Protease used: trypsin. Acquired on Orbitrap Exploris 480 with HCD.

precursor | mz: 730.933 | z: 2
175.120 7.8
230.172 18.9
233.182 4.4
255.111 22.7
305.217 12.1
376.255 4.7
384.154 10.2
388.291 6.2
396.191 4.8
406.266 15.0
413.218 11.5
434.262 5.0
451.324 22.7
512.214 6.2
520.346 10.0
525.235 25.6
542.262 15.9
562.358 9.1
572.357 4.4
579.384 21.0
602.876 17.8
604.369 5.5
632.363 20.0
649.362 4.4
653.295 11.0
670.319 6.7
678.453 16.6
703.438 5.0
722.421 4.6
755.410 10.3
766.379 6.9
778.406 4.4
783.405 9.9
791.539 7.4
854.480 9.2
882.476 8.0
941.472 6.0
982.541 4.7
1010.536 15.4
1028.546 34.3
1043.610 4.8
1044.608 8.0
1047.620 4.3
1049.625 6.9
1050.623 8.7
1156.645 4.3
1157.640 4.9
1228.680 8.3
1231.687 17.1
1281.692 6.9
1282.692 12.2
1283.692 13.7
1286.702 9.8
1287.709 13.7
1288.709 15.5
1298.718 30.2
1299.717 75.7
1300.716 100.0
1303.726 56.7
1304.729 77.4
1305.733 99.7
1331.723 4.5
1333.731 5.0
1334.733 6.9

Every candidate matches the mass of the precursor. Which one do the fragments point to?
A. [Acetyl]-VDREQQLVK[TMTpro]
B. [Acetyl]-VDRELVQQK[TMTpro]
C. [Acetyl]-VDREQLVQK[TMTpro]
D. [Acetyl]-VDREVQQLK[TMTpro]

Option C: [Acetyl]-VDREQLVQK[TMTpro]. Count of matched b and y ions: 7 for A, 7 for B, 11 for C and 5 for D.

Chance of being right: 99%
Fragment matches: y(1) = 451.324, y(2) = 579.384, y(3) = 678.453, y(4) = 791.539, y(7)(2+) = 602.876, b(3) = 413.218, b(4) = 542.262, b(5) = 670.319, b(6) = 783.405, b(7) = 882.476, b(8) = 1010.536, y(2)-17 = 562.358, b(3)-17 = 396.191, b(4)-17 = 525.235, b(5)-17 = 653.295, b(6)-17 = 766.379, a(6) = 755.410, a(7) = 854.480, a(8) = 982.541, prec-17(2+) = 722.421, tag ion = 305.217